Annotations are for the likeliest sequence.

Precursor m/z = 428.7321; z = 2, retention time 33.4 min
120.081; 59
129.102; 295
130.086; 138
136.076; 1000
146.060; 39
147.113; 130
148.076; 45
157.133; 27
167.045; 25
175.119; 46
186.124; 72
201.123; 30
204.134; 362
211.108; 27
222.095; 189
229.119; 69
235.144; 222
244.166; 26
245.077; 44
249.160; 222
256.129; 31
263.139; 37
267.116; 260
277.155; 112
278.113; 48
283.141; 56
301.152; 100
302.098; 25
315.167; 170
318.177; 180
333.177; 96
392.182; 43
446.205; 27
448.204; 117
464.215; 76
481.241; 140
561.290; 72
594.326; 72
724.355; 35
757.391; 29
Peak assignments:
* 147.113 = y1 +K
* 204.134 = y2 +G
* 318.177 = y3 +N
* 481.241 = y4 +Y
* 594.326 = y5 +I
* 757.391 = y6 +Y
* 263.139 = b2 +VY
* 129.102 = y1-18
* 130.086 = y1-17
* 186.124 = y2-18
* 301.152 = y3-17
* 464.215 = y4-17
* 235.144 = a2
* 249.160 = internal YI-28
* 277.155 = internal YI
* 278.113 = internal YN
* 136.076 = imm(Y)
Best candidate: VYIYNGK (prob. 99%)
Modified residues: none; Formula: C41H61N9O11; Mass error: +0.7 ppm; Bond coverage: 6 of 6; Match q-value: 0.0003; Neutral mass: 855.450 Da

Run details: The protease here was trypsin. The mass spectrometer used was Q Exactive, with HCD as the fragmentation method.